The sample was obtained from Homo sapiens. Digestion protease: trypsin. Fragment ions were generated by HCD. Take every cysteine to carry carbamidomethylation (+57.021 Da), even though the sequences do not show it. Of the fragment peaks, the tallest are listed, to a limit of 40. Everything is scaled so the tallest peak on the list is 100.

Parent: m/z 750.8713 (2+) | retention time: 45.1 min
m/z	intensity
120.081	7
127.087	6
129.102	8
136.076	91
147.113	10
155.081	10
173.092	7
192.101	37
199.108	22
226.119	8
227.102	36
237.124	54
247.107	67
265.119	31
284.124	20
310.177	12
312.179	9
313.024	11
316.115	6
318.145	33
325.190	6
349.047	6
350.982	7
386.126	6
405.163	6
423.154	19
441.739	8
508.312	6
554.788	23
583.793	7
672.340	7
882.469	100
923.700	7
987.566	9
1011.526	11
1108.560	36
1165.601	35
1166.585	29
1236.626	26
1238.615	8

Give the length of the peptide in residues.
The peptide has 13 residues.

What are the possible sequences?
YTAGPQ[Deamidated]PLNTFYK (confidence 99%)

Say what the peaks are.
120.081 → immonium F
127.087 → int GP-CO
129.102 → y1-H2O
136.076 → immonium Y
147.113 → y1
155.081 → int GP
173.092 → int TA
199.108 → int PQ[Deamidated]-CO
226.119 → int AGP
227.102 → int PQ[Deamidated]
237.124 → a2
247.107 → b2-H2O
265.119 → b2
284.124 → int GPQ[Deamidated]
310.177 → y2
318.145 → b3-H2O
325.190 → int PLN
441.739 → y7^2
554.788 → y9^2
672.340 → y5
882.469 → y7
1011.526 → y8
1108.560 → y9
1165.601 → y10
1236.626 → y11

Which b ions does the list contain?
b2.

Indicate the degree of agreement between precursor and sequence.
We calculate m/z 750.8721, so the error is -1.1 ppm.

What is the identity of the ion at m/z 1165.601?
It is y10 at m/z 1165.601: the last 10 residues (GPQPLNTFYK), charge 1+.